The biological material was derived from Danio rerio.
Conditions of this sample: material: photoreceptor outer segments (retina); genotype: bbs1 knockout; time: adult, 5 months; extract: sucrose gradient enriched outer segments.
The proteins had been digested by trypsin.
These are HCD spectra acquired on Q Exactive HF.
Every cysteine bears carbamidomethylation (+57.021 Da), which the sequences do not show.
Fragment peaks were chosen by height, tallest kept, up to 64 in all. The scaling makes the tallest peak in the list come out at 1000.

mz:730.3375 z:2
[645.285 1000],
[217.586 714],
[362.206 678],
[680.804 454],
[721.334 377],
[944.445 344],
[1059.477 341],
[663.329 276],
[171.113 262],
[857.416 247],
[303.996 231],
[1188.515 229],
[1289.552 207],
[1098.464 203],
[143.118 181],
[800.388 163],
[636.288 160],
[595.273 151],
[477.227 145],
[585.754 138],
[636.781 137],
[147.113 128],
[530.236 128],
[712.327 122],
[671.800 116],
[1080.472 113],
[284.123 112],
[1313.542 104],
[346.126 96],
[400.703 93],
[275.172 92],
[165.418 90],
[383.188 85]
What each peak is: 147.113 y1, 275.172 y3, 362.206 y4, 477.227 y5, 663.329 y7, 800.388 y8, 400.703 y8++, 857.416 y9, 944.445 y10, 1059.477 y11, 530.236 y11++, 1188.515 y12, 1289.552 y13, 645.285 y13++, 680.804 y14++, 171.113 b2, 1098.464 b11, 1313.542 b14, 585.754 y12-H2O++, 636.288 y13-H2O++, 636.781 y13-NH3++, 671.800 y14-H2O++, 383.188 b4-H2O, 1080.472 b11-H2O, 143.118 a2, 721.334 p-H2O++, 346.126 internal TED
Call: VATEDSGHSVDSGAK
Reliability: 0.99
PTMs: none | Elemental formula: C58H94N18O26 | Share of listed intensity explained: 82% | Cleavages seen: 12 of 14 | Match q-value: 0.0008 | Source protein: S-arrestin (saga, Q6NUV2) | Organism: Danio rerio | Observed mass: 1458.660 Da | Cleavage: one end was not made by the enzyme | Stretches of unproven order: S9-V10, G13-A14